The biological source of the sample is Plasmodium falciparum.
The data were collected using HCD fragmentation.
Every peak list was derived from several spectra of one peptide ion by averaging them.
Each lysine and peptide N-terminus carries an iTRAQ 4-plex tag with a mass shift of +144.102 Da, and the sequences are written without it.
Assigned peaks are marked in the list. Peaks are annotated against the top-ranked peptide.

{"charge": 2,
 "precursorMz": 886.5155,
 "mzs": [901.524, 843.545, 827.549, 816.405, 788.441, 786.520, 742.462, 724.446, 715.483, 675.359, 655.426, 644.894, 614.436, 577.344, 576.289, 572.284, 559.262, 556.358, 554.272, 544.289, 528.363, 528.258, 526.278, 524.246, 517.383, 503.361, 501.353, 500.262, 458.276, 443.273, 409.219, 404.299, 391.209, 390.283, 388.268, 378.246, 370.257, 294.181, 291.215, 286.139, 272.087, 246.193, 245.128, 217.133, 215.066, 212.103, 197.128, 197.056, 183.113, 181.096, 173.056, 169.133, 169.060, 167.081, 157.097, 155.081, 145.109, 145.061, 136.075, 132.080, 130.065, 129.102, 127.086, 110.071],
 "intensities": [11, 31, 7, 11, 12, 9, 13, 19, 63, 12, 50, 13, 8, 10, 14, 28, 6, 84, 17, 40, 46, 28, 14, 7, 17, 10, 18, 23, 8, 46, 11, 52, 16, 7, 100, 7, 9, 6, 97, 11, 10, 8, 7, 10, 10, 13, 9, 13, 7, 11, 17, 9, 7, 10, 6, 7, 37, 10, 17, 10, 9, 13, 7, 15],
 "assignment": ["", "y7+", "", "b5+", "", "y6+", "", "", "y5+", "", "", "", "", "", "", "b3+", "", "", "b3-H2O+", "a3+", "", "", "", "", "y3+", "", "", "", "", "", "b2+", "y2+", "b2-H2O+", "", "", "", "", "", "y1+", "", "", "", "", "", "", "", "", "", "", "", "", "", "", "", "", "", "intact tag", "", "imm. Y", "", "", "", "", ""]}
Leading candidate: YTYPFIGAPTIIK (prob. 99%)
Elemental formula: C82[13C]6H134N16[15N]2O20; Calculated mass: 1771.0164 Da; Intensity explained: 35%; Backbone bonds with an ion: 9 of 12; Residues whose order the peaks leave open: Y1-T2, P4-F5, P9-T10